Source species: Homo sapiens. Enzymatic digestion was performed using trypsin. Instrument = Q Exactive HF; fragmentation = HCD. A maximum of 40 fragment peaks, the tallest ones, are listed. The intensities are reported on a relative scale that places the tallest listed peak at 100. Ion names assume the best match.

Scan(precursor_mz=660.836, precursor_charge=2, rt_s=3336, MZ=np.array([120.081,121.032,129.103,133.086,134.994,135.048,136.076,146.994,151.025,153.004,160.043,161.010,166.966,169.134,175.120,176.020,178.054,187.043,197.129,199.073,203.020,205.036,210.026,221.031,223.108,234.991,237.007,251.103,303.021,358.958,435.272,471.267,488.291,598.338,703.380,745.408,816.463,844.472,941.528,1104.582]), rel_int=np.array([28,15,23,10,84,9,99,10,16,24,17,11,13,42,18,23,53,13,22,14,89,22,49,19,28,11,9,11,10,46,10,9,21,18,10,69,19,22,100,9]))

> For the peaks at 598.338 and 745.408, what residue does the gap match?
Gap of 147.070 observed, consistent with residue mass 147.068 for phenylalanine (F).

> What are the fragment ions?
941.53,y7
136.08,Imm-Y
745.41,y5
120.08,Imm-F
844.47,y6
175.12,y1
598.34,y4
199.07,b2-18
435.27,y3
1104.58,y8
471.27,y7^2+

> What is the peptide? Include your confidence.
#1 ESYPVFYLFR: 0.99